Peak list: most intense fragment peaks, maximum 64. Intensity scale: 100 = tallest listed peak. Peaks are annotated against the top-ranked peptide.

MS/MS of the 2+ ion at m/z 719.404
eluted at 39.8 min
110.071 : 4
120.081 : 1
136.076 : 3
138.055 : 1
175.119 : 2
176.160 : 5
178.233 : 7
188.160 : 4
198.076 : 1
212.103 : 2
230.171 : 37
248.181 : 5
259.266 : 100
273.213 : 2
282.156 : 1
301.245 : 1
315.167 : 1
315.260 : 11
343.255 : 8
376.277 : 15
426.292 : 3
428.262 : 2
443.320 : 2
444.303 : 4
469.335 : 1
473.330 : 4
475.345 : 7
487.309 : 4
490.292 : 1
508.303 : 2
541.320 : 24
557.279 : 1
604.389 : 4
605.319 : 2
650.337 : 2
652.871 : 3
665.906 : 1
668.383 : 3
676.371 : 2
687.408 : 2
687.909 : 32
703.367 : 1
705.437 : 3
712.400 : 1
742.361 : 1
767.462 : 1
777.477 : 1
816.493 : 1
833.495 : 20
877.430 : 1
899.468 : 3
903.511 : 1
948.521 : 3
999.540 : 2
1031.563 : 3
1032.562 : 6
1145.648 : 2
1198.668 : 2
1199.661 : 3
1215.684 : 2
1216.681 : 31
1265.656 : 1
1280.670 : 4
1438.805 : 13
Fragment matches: 376.277 y1 +K(tmt) | 475.345 y2 +V | 604.389 y3 +E | 705.437 y4 +T | 833.495 y6 +GA | 948.521 y7 +D | 343.255 b1 +(tmt)-L | 490.292 b2 +M(ox) | 605.319 b3 +D | 1031.563 y8-CH4SO | 426.292 b2-CH4SO | 541.320 b3-CH4SO | 899.468 b7-CH4SO | 315.260 a1 | 687.408 precursor-CH4SO^2 | 230.171 whole tag
Putative peptide: (tmt)-LM(ox)DGATEVK(tmt)
Estimated confidence: 99%
Competing matches: none
Molecular formula: C56[13C]8H110N12[15N]2O20S
Intensity explained: 35%
Cleavages seen: 7 of 8
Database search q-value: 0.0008
From protein: Isocitrate dehydrogenase [NADP] (icd, P39126)
Position in protein: 402-410
Protein's organism: Bacillus subtilis
Residues whose order the peaks leave open: G4-A5

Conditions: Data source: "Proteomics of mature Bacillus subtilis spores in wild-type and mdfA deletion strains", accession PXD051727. The biological material was derived from Bacillus subtilis PY79. Sample conditions: strain: PY79; material: mature spores; extract: high pH reversed-phase peptide fraction; fraction: 2. Cleaved with trypsin. Run on Orbitrap Fusion.